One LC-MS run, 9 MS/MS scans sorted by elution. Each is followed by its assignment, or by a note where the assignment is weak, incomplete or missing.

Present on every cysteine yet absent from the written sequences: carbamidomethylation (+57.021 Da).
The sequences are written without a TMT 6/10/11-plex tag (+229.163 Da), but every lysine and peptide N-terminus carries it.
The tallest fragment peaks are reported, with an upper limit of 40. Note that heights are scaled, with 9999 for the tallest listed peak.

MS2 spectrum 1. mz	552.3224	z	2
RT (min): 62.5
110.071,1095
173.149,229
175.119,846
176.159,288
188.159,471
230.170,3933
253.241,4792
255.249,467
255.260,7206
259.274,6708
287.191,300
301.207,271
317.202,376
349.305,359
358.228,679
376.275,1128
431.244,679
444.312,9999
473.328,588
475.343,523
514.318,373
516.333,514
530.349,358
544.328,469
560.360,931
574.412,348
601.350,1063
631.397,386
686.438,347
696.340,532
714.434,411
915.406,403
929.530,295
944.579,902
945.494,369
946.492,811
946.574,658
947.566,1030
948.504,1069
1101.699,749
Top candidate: GLNSLSQR
Confidence in the match: 45%
Lower-ranked matches: GINSLSQR, 45%
Leucine and isoleucine cannot be told apart here.
What each peak is, taking the likeliest candidate:
110.071,1095 none
173.149,229 none
175.119,846 y_1
176.159,288 none
188.159,471 none
230.170,3933 cleaved tag
253.241,4792 none
255.249,467 none
255.260,7206 none
259.274,6708 none
287.191,300 b_1
301.207,271 none
317.202,376 none
349.305,359 none
358.228,679 none
376.275,1128 none
431.244,679 none
444.312,9999 none
473.328,588 none
475.343,523 none
514.318,373 b_3
516.333,514 none
530.349,358 none
544.328,469 none
560.360,931 none
574.412,348 none
601.350,1063 b_4
631.397,386 none
686.438,347 a_5
696.340,532 none
714.434,411 b_5
915.406,403 none
929.530,295 b_7
944.579,902 none
945.494,369 none
946.492,811 none
946.574,658 none
947.566,1030 none
948.504,1069 none
1101.699,749 none

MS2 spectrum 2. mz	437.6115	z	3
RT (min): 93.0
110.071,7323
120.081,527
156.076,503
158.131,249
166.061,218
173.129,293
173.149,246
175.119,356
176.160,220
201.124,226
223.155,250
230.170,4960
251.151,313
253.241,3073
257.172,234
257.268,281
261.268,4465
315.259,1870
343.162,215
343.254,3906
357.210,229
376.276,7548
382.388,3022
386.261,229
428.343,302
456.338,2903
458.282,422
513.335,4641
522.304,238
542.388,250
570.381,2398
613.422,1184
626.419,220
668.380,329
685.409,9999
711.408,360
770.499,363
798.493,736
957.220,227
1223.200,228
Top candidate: IINDLHK
Confidence in the match: 98%
Modifications: only the fixed ones; Bonds covered: 6 of 6
What each peak is:
110.071,7323 immonium H
120.081,527 none
156.076,503 none
158.131,249 none
166.061,218 none
173.129,293 none
173.149,246 none
175.119,356 none
176.160,220 none
201.124,226 none
223.155,250 internal LH-CO
230.170,4960 cleaved tag
251.151,313 internal LH
253.241,3073 none
257.172,234 y_2++
257.268,281 none
261.268,4465 none
315.259,1870 a_1
343.162,215 internal IND
343.254,3906 b_1
357.210,229 none
376.276,7548 y_1
382.388,3022 none
386.261,229 none
428.343,302 a_2
456.338,2903 b_2
458.282,422 none
513.335,4641 y_2
522.304,238 none
542.388,250 a_3
570.381,2398 b_3
613.422,1184 none
626.419,220 y_3
668.380,329 b_4-NH3
685.409,9999 b_4
711.408,360 none
770.499,363 a_5
798.493,736 b_5
957.220,227 none
1223.200,228 none

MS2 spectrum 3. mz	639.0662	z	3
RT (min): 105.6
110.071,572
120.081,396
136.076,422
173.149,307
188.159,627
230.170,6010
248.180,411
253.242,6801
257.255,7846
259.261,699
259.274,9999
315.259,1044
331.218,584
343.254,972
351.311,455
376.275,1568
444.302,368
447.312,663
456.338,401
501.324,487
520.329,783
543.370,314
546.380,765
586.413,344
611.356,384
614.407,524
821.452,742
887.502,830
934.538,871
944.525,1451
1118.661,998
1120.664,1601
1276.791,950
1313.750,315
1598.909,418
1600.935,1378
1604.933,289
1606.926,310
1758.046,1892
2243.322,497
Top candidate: TLGIKGPEDVAK
Confidence in the match: 90%
Modifications: only the fixed ones; Bonds covered: 9 of 11; Species: Mytilus galloprovincialis
What each peak is:
110.071,572 none
120.081,396 none
136.076,422 none
173.149,307 none
188.159,627 none
230.170,6010 cleaved tag
248.180,411 none
253.242,6801 none
257.255,7846 none
259.261,699 none
259.274,9999 none
315.259,1044 none
331.218,584 b_1
343.254,972 none
351.311,455 none
376.275,1568 y_1
444.302,368 b_2
447.312,663 y_2
456.338,401 none
501.324,487 b_3
520.329,783 none
543.370,314 none
546.380,765 y_3
586.413,344 a_4
611.356,384 none
614.407,524 b_4
821.452,742 none
887.502,830 y_6
934.538,871 none
944.525,1451 y_7
1118.661,998 none
1120.664,1601 none
1276.791,950 none
1313.750,315 none
1598.909,418 none
1600.935,1378 none
1604.933,289 none
1606.926,310 none
1758.046,1892 none
2243.322,497 none

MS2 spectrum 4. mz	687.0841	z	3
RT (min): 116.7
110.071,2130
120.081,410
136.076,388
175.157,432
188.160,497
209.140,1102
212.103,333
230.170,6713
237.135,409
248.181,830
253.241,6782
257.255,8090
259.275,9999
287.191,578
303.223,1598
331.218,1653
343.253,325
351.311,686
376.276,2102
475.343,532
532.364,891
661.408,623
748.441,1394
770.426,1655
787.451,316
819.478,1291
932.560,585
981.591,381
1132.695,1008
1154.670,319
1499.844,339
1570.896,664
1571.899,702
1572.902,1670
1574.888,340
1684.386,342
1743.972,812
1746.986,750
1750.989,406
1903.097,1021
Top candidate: TPNLDKLASEGVK
Confidence in the match: 99%
Modifications: only the fixed ones; Bonds covered: 9 of 12; Species: Mytilus galloprovincialis
What each peak is:
110.071,2130 none
120.081,410 none
136.076,388 none
175.157,432 none
188.160,497 none
209.140,1102 none
212.103,333 none
230.170,6713 cleaved tag
237.135,409 none
248.181,830 none
253.241,6782 none
257.255,8090 none
259.275,9999 none
287.191,578 none
303.223,1598 a_1
331.218,1653 b_1
343.253,325 none
351.311,686 none
376.276,2102 y_1
475.343,532 y_2
532.364,891 y_3
661.408,623 y_4
748.441,1394 y_5
770.426,1655 b_5
787.451,316 none
819.478,1291 y_6
932.560,585 y_7
981.591,381 none
1132.695,1008 none
1154.670,319 none
1499.844,339 none
1570.896,664 none
1571.899,702 none
1572.902,1670 none
1574.888,340 none
1684.386,342 none
1743.972,812 none
1746.986,750 none
1750.989,406 none
1903.097,1021 none

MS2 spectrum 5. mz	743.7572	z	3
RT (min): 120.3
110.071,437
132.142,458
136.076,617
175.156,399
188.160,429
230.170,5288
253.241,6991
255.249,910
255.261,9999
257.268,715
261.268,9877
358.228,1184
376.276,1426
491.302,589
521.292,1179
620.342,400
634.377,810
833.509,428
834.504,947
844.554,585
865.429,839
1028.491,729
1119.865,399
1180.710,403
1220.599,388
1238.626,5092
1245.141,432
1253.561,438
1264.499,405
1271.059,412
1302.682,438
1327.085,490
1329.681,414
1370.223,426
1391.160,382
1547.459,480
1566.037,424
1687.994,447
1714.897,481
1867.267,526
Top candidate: QYIKPIYNMEDK
Confidence in the match: 99%
Modifications: only the fixed ones; Bonds covered: 9 of 11; Species: Mytilus galloprovincialis
What each peak is:
110.071,437 none
132.142,458 none
136.076,617 immonium Y
175.156,399 none
188.160,429 none
230.170,5288 cleaved tag
253.241,6991 none
255.249,910 none
255.261,9999 none
257.268,715 none
261.268,9877 none
358.228,1184 b_1
376.276,1426 y_1
491.302,589 y_2
521.292,1179 b_2
620.342,400 y_3
634.377,810 b_3
833.509,428 none
834.504,947 none
844.554,585 none
865.429,839 y_5
1028.491,729 y_6
1119.865,399 none
1180.710,403 none
1220.599,388 none
1238.626,5092 y_8
1245.141,432 none
1253.561,438 none
1264.499,405 none
1271.059,412 none
1302.682,438 none
1327.085,490 none
1329.681,414 none
1370.223,426 none
1391.160,382 none
1547.459,480 none
1566.037,424 none
1687.994,447 none
1714.897,481 none
1867.267,526 none

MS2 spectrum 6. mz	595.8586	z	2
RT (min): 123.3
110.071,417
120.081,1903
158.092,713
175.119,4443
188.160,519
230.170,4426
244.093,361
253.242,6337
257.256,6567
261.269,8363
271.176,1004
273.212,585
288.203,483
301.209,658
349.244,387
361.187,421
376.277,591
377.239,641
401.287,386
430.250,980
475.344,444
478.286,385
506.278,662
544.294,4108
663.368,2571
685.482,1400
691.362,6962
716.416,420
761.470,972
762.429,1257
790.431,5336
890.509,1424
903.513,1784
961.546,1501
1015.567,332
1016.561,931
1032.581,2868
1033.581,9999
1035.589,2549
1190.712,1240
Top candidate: AENFVILR
Confidence in the match: 99%
Modifications: only the fixed ones; Bonds covered: 7 of 7; Species: Mytilus galloprovincialis
What each peak is:
110.071,417 none
120.081,1903 immonium F
158.092,713 y_1-NH3
175.119,4443 y_1
188.160,519 none
230.170,4426 cleaved tag
244.093,361 none
253.242,6337 none
257.256,6567 none
261.269,8363 none
271.176,1004 y_2-NH3
273.212,585 a_1
288.203,483 y_2
301.209,658 b_1
349.244,387 none
361.187,421 internal NFV
376.277,591 none
377.239,641 none
401.287,386 y_3
430.250,980 b_2
475.344,444 none
478.286,385 none
506.278,662 none
544.294,4108 b_3
663.368,2571 a_4
685.482,1400 none
691.362,6962 b_4
716.416,420 none
761.470,972 y_6
762.429,1257 none
790.431,5336 b_5
890.509,1424 y_7
903.513,1784 b_6
961.546,1501 none
1015.567,332 none
1016.561,931 none
1032.581,2868 none
1033.581,9999 none
1035.589,2549 none
1190.712,1240 prec

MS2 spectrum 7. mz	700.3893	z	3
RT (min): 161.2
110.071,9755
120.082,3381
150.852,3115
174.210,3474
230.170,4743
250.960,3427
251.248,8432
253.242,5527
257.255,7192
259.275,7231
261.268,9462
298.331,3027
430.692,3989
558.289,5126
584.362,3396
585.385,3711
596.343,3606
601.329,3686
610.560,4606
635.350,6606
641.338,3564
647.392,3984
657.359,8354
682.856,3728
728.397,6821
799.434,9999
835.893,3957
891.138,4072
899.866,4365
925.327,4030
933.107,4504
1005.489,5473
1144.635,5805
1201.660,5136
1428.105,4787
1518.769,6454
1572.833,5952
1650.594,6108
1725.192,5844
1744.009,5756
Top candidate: CPAVAAVGPVEALPIYSR
Confidence in the match: 90%
Modifications: only the fixed ones; Bonds covered: 7 of 17; Species: Mytilus galloprovincialis
What each peak is:
110.071,9755 none
120.082,3381 none
150.852,3115 none
174.210,3474 none
230.170,4743 cleaved tag
250.960,3427 none
251.248,8432 none
253.242,5527 none
257.255,7192 none
259.275,7231 none
261.268,9462 none
298.331,3027 none
430.692,3989 none
558.289,5126 b_3
584.362,3396 none
585.385,3711 none
596.343,3606 none
601.329,3686 y_11++
610.560,4606 none
635.350,6606 y_5
641.338,3564 none
647.392,3984 none
657.359,8354 b_4
682.856,3728 none
728.397,6821 b_5
799.434,9999 b_6
835.893,3957 none
891.138,4072 none
899.866,4365 none
925.327,4030 none
933.107,4504 none
1005.489,5473 none
1144.635,5805 y_10
1201.660,5136 y_11
1428.105,4787 none
1518.769,6454 none
1572.833,5952 none
1650.594,6108 none
1725.192,5844 none
1744.009,5756 none

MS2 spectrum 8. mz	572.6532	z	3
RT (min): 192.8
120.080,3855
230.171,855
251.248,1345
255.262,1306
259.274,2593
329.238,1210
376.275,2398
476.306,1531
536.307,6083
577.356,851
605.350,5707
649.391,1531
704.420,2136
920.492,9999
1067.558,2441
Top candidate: VFEVTDFLCK
Confidence in the match: 99%
Modifications: only the fixed ones; Bonds covered: 8 of 9
What each peak is:
120.080,3855 immonium F
230.171,855 cleaved tag
251.248,1345 none
255.262,1306 none
259.274,2593 none
329.238,1210 b_1
376.275,2398 y_1
476.306,1531 b_2
536.307,6083 y_2
577.356,851 a_3
605.350,5707 b_3
649.391,1531 y_3
704.420,2136 b_4
920.492,9999 b_6
1067.558,2441 b_7

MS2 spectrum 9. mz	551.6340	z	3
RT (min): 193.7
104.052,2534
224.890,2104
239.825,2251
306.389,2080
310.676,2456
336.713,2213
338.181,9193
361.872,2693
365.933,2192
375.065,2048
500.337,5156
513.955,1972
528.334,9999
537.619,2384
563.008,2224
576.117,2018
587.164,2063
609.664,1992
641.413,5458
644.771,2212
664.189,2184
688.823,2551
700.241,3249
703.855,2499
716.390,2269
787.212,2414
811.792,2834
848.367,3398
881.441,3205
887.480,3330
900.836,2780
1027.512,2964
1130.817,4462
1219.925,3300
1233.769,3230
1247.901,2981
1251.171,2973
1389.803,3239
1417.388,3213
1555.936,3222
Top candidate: INAIMDTLVDYR
Confidence in the match: 90%
Modifications: only the fixed ones; Bonds covered: 5 of 11
What each peak is:
104.052,2534 immonium M
224.890,2104 none
239.825,2251 none
306.389,2080 none
310.676,2456 none
336.713,2213 none
338.181,9193 y_2
361.872,2693 none
365.933,2192 none
375.065,2048 none
500.337,5156 a_3
513.955,1972 none
528.334,9999 b_3
537.619,2384 none
563.008,2224 none
576.117,2018 none
587.164,2063 none
609.664,1992 none
641.413,5458 b_4
644.771,2212 none
664.189,2184 none
688.823,2551 none
700.241,3249 none
703.855,2499 none
716.390,2269 none
787.212,2414 none
811.792,2834 none
848.367,3398 none
881.441,3205 y_7
887.480,3330 b_6
900.836,2780 none
1027.512,2964 none
1130.817,4462 none
1219.925,3300 none
1233.769,3230 none
1247.901,2981 none
1251.171,2973 none
1389.803,3239 none
1417.388,3213 none
1555.936,3222 none

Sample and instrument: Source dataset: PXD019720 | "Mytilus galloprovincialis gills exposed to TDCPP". The sample originates from Mytilus galloprovincialis. Sample conditions: run type: fraction series; material: gills; mixed conditions: control, solvent control (acetone) and TDCPP 10 µg/L at 7 and 28 days; extract: high pH reversed-phase peptide fraction; fraction: fraction 6. The protein sample was treated with trypsin for digestion. Acquisition instrument: LTQ Orbitrap Elite.